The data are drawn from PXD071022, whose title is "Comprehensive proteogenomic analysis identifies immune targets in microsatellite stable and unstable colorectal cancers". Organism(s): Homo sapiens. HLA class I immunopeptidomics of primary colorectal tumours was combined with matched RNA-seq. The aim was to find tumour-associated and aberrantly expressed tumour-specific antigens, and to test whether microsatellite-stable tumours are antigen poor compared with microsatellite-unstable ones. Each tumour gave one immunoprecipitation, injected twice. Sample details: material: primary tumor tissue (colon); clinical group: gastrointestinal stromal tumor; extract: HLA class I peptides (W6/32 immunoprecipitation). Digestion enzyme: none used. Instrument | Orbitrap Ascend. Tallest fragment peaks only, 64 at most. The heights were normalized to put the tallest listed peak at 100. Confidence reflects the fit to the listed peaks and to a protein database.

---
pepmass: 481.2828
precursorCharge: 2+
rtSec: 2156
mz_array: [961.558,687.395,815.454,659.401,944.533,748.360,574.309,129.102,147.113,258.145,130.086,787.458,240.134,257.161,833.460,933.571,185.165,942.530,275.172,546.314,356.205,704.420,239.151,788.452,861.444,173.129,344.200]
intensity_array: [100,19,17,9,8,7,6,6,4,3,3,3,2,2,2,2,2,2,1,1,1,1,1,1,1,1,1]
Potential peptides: {"GAARFALQK": 0.99}
Elemental formula: C43H72N14O11 | Precursor error: +0.6 ppm | Matched intensity: 86% | Backbone bonds with an ion: 4 of 8 | Source protein: RNA polymerase II-associated protein 3 (RPAP3, Q9H6T3) | Protein's organism: Homo sapiens | Residues whose order the peaks leave open: G1-R4, F5-A6
Peaks accounted for: y1-H2O = 129.102; y1-NH3 = 130.086; y1 = 147.113; y2-H2O = 257.161; y2-NH3 = 258.145; y2 = 275.172; b7++ = 344.200; b4 = 356.205; a6 = 546.314; b6 = 574.309; a7 = 659.401; b7 = 687.395; a8 = 787.458; b8 = 815.454; parent = 961.558